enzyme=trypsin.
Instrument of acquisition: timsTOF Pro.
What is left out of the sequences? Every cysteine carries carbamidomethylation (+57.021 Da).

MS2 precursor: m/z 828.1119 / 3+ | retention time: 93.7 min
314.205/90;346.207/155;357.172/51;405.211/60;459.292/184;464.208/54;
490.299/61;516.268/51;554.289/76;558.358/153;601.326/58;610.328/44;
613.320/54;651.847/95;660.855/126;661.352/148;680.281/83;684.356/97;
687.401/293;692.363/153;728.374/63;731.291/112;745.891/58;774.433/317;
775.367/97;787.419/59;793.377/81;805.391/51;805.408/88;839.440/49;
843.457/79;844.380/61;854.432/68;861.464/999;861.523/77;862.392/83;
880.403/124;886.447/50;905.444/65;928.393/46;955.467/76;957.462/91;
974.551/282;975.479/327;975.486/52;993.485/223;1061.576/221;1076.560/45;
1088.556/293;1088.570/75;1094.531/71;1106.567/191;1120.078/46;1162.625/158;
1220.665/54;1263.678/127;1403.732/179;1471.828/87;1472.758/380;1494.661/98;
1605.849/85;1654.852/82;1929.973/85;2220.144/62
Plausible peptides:
- LLSGFTADTSLLTTSISSEVLAQK	high, 99%
Mods: none | Formula: C109H184N26O39 | Precursor mass error: -3.0 ppm | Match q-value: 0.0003 | Source protein: Alpha-2-macroglobulin-like isoform X1 (LOC113115114, A0A6P6R097) | Location: 1345-1368 | Order not fixed by the main ion series: L1-S3, G4-D8, T9-S10, A22-K24
Assignments: y3 = 346.207, y4 = 459.292, y5 = 558.358, y6 = 687.401, y7 = 774.433, y8 = 861.464, y9 = 974.551, y10 = 1061.576, y11 = 1162.625, y12 = 1263.678, b3 = 314.205, b8 = 805.408, b10 = 993.485, b11 = 1106.567, y8-H2O = 843.457, y14-H2O = 1471.828, b6-H2O = 601.326, b10-H2O = 975.479, b11-H2O = 1088.556, b14-H2O = 1403.732, int LSGF = 405.211